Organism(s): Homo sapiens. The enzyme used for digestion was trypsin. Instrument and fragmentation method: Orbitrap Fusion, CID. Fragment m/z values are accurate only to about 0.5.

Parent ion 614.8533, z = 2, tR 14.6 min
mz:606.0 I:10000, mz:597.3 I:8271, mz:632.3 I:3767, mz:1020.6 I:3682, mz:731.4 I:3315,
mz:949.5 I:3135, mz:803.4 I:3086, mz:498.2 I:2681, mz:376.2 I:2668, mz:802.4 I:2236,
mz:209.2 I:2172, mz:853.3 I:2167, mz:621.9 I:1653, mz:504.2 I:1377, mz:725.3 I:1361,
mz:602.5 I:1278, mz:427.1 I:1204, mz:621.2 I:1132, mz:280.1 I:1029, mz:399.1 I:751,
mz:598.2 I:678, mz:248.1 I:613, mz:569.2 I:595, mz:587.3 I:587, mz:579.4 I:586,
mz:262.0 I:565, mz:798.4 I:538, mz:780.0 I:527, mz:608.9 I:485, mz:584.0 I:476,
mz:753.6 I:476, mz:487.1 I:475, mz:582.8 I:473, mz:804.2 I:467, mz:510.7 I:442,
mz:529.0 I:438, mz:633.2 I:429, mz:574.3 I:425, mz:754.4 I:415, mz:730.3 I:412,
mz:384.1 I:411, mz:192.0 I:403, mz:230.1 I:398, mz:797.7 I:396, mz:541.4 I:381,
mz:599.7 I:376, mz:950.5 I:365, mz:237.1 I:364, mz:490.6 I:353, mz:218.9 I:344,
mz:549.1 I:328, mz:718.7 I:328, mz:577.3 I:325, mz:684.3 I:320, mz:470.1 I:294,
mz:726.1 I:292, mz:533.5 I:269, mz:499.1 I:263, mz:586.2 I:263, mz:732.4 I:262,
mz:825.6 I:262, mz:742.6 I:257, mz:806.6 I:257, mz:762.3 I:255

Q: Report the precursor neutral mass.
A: 1227.692 Da; that is (m/z − 1.00728) times 2.

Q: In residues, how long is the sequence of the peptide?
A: 9 amino acid residues.

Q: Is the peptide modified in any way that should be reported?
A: Reportable modification: yes; a TMT 6/10/11-plex tag on K9.

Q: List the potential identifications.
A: AHAFAVQQK[TMT6plex], probability 99%

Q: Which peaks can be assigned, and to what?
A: 376.2 is y1; 504.2 is y2; 632.3 is y3; 731.4 is y4; 802.4 is y5; 949.5 is y6; 1020.6 is y7; 510.7 is y7++; 209.2 is b2; 280.1 is b3; 427.1 is b4; 498.2 is b5; 597.3 is b6; 725.3 is b7; 853.3 is b8; 262.0 is b3-H2O; 399.1 is a4; 569.2 is a6; 606.0 is precursor-H2O++; 499.1 is b5 isotope; 598.2 is b6 isotope; 633.2 is y3 isotope; 726.1 is b7 isotope; 732.4 is y4 isotope; 950.5 is y6 isotope

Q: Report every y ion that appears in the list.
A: y1, y2, y3, y4, y5, y6 and y7.

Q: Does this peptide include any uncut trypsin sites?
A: The peptide contains none.